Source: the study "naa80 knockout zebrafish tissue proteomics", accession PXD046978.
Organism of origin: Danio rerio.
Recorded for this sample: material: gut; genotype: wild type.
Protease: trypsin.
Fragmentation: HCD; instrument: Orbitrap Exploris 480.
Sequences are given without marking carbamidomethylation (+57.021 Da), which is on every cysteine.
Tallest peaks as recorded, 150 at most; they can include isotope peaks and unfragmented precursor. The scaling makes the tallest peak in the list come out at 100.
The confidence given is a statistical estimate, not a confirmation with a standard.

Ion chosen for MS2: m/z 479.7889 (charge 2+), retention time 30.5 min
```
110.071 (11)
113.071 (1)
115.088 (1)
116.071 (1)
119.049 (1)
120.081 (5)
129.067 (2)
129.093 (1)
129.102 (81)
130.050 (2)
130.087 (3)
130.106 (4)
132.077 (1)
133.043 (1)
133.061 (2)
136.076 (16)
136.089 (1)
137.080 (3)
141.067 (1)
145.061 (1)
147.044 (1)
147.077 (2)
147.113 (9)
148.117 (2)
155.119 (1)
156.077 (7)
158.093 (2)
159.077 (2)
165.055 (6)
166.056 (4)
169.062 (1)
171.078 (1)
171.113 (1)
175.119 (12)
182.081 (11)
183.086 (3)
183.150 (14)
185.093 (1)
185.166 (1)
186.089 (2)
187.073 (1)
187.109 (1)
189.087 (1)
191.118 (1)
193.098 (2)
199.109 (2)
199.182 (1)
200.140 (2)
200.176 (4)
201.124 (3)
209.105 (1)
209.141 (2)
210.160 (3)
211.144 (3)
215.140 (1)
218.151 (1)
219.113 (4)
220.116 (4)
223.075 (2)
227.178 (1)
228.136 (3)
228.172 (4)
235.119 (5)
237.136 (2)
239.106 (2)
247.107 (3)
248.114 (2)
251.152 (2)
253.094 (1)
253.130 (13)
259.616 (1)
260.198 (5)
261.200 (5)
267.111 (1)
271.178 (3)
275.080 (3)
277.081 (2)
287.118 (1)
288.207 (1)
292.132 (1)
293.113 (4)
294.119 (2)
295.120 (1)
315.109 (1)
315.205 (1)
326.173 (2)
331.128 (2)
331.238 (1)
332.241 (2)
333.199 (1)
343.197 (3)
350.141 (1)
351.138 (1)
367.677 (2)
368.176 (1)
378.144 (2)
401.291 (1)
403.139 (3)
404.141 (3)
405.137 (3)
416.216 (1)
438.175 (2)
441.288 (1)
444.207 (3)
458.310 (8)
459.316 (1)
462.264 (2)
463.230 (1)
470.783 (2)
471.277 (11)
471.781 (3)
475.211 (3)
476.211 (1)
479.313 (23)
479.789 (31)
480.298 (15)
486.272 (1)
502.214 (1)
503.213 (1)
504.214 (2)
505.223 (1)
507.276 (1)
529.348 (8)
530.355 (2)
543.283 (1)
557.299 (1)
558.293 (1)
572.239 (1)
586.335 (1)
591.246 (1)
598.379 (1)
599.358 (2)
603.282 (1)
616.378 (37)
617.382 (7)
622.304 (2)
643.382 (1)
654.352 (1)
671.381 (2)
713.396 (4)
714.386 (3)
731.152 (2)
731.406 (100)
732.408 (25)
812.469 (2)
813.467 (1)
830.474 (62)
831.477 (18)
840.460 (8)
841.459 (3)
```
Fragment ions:
- y1 +R, 175.119
- y2 +L, 288.207
- y3 +L, 401.291
- y4 +G, 458.310
- y5 +A, 529.348
- y6 +S, 616.378
- y7 +D, 731.406
- y8 +V, 830.474
- b2 +KV, 228.172
- b3 +D, 343.197
- b6 +SAG, 558.293
- b7 +L, 671.381
- y1-NH3, 158.093
- y2-NH3, 271.178
- y4-NH3, 441.288
- y6-H2O, 598.379
- y6-NH3, 599.358
- y7-H2O, 713.396
- y7-NH3, 714.386
- y8-H2O, 812.469
- b2-H2O, 210.160
- b2-NH3, 211.144
- b3-NH3, 326.173
- b7-NH3, 654.352
- a2, 200.176
- a3, 315.205
- a7, 643.382
- p-H2O++, 470.783
- p-NH3++, 471.277
- p++, 479.789
- internal AG, 129.067
- internal SA-H2O, 141.067
- internal SA, 159.077
- internal GL, 171.113
- internal LL-CO, 199.182
- internal LL, 227.178
- internal DSAG, 331.128
- y4 isotope, 459.316
- p-NH3++ isotope, 471.781
- y5 isotope, 530.355
- y6 isotope, 617.382
- y7 isotope, 732.408
- y8-H2O isotope, 813.467
- y8 isotope, 831.477
Sequence: KVDSAGLLR
Match confidence: high, 99%
Calculated mass: 957.5607 Da
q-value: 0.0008
Species: Danio rerio
Precursor neutral mass: 957.563 Da